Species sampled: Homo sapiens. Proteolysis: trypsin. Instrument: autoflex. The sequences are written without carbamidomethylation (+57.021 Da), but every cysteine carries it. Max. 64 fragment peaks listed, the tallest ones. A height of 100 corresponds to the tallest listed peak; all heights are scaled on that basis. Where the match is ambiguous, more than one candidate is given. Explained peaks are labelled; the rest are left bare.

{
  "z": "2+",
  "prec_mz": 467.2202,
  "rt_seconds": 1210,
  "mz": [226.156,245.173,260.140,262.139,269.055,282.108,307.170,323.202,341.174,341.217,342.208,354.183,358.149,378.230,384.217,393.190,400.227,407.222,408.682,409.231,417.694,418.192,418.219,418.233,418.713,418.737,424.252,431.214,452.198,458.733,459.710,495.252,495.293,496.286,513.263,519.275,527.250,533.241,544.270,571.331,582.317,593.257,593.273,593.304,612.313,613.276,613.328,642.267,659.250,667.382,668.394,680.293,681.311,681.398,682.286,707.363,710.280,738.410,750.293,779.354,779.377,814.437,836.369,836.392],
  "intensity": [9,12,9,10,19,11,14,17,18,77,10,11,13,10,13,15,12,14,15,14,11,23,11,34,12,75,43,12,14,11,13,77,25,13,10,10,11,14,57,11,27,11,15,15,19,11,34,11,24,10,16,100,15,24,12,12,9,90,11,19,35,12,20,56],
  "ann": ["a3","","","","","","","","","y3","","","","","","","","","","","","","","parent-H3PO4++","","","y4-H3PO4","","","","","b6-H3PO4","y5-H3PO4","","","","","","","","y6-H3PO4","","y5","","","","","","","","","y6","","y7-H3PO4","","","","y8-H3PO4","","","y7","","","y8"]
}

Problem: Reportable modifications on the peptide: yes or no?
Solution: Yes. To be listed: phosphorylation on T6.

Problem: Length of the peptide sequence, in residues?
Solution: Peptide length = 9 residues.

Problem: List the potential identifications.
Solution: PGVSAT(ph)PPK
How sure: 0.98
Not ruled out: none found